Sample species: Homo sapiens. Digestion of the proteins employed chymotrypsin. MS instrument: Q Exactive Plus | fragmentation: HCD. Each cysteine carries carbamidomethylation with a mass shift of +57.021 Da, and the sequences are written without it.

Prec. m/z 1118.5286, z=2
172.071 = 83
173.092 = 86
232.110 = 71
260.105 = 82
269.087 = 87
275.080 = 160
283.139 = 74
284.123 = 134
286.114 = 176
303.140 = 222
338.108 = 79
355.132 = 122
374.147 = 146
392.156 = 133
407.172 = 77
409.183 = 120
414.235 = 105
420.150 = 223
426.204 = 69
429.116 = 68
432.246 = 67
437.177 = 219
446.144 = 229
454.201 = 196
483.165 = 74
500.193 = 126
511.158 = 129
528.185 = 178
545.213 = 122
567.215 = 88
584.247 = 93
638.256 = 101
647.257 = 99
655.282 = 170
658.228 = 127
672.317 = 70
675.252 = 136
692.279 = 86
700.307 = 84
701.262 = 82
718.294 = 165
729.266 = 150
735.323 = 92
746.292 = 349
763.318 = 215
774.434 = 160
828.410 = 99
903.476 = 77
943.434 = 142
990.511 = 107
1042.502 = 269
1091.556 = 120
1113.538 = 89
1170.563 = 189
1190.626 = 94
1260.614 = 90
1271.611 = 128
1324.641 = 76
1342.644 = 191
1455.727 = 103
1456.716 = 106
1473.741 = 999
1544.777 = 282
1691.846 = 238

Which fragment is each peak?
ion	m/z
b2	172.071
internal-TA	173.092
internal-CV-CO	232.110
internal-CV	260.105
b3-NH3	269.087
internal-NC	275.080
internal-PAD	284.123
b3	286.114
internal-NCV	374.147
internal-CVF	407.172
y4-H2O	414.235
b4-NH3	429.116
y4	432.246
b4	446.144
b5-NH3	528.185
b5	545.213
b6-NH3	675.252
b6	692.279
a7	735.323
b7-NH3	746.292
b7	763.318
y7	774.434
y8	903.476
y9	990.511
y10	1091.556
y11	1190.626
y14-H2O	1455.727
y14-NH3	1456.716
y14	1473.741
y15	1544.777
y16	1691.846

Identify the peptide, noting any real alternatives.
  GNNCVFAPADVTSEKDVQTAL	0.98

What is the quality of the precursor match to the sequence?
The m/z should be 1118.5312 in theory, so the error is -2.3 ppm.

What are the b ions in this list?
b2, b3, b4, b5, b6 and b7.